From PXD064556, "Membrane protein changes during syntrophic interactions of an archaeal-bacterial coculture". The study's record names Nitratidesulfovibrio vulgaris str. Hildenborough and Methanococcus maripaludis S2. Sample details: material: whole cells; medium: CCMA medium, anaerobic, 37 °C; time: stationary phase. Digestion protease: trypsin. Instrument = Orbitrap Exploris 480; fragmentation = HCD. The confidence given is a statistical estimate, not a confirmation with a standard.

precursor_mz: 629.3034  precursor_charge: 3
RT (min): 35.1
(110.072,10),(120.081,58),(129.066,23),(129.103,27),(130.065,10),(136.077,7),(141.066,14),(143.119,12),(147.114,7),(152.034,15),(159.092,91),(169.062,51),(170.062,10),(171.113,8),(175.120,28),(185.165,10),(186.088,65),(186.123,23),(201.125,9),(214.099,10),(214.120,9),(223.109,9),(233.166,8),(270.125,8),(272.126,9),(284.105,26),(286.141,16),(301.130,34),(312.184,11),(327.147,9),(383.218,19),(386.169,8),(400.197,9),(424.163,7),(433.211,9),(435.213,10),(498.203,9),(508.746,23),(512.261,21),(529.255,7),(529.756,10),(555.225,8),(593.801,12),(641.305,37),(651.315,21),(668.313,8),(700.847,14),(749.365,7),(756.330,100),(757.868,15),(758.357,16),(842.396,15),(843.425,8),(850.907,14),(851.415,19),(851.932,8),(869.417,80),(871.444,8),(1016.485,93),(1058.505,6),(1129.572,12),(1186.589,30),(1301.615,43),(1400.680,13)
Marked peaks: y1 +R at 175.120, y3 +AH at 383.218, y4 +E at 512.261, y5 +E at 641.305, y6 +D at 756.330, y7 +L at 869.417, y7++ at 435.213, y8 +F at 1016.485, y8++ at 508.746, y9 +L at 1129.572, y10 +G at 1186.589, y10++ at 593.801, y11 +D at 1301.615, y11++ at 651.315, y12 +V at 1400.680, y12++ at 700.847, y13++ +N at 757.868, y14++ +W at 850.907, b2 +GQ at 186.088, y7-H2O at 851.415, y14-NH3++ at 842.396, b2-NH3 at 169.062, GL-CO internal at 143.119, GL internal at 171.113, NV-CO internal at 186.123, NV internal at 214.120, VDG internal at 272.126, DGL internal at 286.141, WN internal at 301.130, NVDG internal at 386.169, WNV internal at 400.197, DGLF internal at 433.211, imm H at 110.072, imm F at 120.081, imm W at 159.092
Hits:
  GQWNVDGLFLDEEAHR, very strong
Calculated mass: 1884.8755 Da | Mass error: +6.8 ppm | Observed mass: 1884.888 Da | Stretches of unproven order: G1-Q2, A14-H15